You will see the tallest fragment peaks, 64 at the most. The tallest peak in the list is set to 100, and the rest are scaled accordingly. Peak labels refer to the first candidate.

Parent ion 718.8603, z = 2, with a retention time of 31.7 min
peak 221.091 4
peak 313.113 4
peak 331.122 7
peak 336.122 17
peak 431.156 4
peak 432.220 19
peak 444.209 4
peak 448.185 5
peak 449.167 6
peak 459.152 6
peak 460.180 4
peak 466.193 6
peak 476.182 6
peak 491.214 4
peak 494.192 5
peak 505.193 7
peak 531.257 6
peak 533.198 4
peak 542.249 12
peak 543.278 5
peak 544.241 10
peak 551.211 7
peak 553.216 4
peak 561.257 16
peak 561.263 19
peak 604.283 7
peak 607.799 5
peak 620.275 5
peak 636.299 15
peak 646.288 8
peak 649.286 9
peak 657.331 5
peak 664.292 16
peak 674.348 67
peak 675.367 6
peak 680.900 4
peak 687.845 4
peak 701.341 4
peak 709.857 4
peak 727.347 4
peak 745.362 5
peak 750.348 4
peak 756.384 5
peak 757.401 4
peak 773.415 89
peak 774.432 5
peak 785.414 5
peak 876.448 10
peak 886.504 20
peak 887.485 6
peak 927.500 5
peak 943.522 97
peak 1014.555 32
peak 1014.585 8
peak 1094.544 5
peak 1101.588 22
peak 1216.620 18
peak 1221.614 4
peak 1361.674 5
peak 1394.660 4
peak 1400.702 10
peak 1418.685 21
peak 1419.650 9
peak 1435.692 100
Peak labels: 432.220 y4, 561.263 y5, 674.348 y6, 773.415 y7, 886.504 y8, 943.522 y9, 1014.555 y10, 1101.588 y11, 1216.620 y12, 221.091 b2, 336.122 b3, 494.192 b5, 551.211 b6, 664.292 b7, 876.448 b9, 544.241 y5-NH3, 657.331 y6-NH3, 756.384 y7-NH3, 1361.674 y13-H2O, 476.182 b5-H2O, 533.198 b6-H2O, 646.288 b7-H2O, 745.362 b8-H2O, 466.193 a5, 636.299 a7, 709.857 prec-H2O(2+)
Assignment: GYDSAGIVLENGNK
Conf.: 99%
Could also be: n/a
Modified residues: none
Elemental formula: C61H97N17O23
Calculated monoisotopic mass: 1435.6943 Da
Bond coverage: 9 of 13
From protein: Glutamine--fructose-6-phosphate aminotransferase [isomerizing] (glmS, A0A3M7L8C3)
Location: 28-41
Taxon: Chryseobacterium nematophagum
Measured neutral mass: 1435.706 Da
Order taken from the database: G1-Y2, N11-K14

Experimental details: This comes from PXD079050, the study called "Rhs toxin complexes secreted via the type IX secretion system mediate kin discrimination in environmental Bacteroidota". The sample is from Chryseobacterium nematophagum. Sample details: material: culture supernatant (secreted proteins); time: overnight culture; extract: TCA precipitation. Peptides were produced with trypsin as the protease. Mass spectrometer used: timsTOF HT.